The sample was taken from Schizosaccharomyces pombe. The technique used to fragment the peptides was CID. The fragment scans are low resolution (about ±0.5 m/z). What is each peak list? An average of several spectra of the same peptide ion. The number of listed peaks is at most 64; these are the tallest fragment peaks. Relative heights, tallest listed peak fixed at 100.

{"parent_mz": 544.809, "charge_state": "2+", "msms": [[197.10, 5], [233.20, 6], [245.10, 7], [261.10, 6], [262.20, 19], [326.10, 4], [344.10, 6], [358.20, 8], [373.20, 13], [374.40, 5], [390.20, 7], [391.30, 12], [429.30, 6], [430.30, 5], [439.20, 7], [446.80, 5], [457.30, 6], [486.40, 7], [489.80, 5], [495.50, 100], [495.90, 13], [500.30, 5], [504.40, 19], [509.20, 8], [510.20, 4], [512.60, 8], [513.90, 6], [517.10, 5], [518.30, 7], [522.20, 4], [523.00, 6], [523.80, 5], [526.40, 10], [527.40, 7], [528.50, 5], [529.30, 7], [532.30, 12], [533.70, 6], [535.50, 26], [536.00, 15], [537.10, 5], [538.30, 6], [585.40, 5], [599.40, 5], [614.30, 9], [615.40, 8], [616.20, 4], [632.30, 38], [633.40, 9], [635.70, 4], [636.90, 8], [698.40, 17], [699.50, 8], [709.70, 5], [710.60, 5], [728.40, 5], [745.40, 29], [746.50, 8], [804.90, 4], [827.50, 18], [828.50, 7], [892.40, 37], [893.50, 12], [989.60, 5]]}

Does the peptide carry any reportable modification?
No, there is none to report.

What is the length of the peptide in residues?
Residues: 9.

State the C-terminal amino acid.
Arginine, R.

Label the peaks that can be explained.
197.10 (b2), 245.10 (y2-NH3), 262.20 (y2), 326.10 (b3-H2O), 373.20 (y3-H2O or y6²⁺), 391.30 (y3), 429.30 (a4), 439.20 (b4-H2O), 446.80 (y7²⁺), 457.30 (b4), 495.50 (y8²⁺), 504.40 (y4), 536.00 (parent-H2O²⁺), 585.40 (b5), 614.30 (y5-H2O), 632.30 (y5), 633.40 (y5+i), 698.40 (b6), 699.50 (b6+i), 728.40 (y6-NH3), 745.40 (y6), 746.50 (y6+i), 827.50 (b7), 828.50 (b7+i), 892.40 (y7), 893.50 (y7+i), 989.60 (y8)

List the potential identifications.
* VPFIQIESR, almost certain

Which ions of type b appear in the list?
b2, b4, b5, b6 and b7.

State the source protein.
Metaxin-1 (mtx1, Q9HE00), residues 87 to 95.